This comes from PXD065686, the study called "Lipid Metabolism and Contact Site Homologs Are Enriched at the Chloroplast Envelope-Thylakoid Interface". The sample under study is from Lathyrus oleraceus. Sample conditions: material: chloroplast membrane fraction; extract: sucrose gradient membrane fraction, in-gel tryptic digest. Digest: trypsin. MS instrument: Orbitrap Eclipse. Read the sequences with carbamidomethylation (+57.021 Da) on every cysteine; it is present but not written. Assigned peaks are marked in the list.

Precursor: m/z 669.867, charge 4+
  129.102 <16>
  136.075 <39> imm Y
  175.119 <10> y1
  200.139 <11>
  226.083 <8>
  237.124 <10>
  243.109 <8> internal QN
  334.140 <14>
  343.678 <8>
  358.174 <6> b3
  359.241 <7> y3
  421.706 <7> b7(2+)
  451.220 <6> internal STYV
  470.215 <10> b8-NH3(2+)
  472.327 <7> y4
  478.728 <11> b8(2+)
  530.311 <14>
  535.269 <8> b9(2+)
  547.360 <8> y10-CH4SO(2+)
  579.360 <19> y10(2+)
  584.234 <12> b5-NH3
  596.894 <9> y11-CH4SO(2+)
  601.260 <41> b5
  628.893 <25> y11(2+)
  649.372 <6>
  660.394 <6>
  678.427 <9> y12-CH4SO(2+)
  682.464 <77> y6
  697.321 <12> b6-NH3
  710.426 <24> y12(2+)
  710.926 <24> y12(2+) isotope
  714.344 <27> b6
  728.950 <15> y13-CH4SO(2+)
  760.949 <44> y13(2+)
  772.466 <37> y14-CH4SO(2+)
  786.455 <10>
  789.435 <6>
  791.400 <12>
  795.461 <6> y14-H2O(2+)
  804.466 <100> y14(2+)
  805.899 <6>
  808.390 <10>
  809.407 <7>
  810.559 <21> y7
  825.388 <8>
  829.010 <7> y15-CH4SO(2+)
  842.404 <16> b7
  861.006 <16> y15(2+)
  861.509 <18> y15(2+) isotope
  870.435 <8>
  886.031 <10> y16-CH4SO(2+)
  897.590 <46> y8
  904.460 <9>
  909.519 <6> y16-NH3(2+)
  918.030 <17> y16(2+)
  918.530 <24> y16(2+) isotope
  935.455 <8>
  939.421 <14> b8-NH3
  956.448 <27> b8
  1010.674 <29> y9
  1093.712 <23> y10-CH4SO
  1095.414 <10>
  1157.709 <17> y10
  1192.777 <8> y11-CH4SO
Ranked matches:
1) DNKNEIQNLSTYVM(ox)LSKPILALR (99%)
Modifications: oxidation on M14
Formula: C117H198N32O37S
Intensity explained: 83%
Cleavages seen: 17 of 22
Protein: Protein NEOXANTHIN-DEFICIENT 1 (KIW84_010045, A0A9D5BB09)
Location: 283-305
Looks chimeric with: RPIYYDEGTRPM(ox)LYDEGLEITK (4+), giving 530.31 b4; 660.39 y6; 789.44 y7; 904.46 y8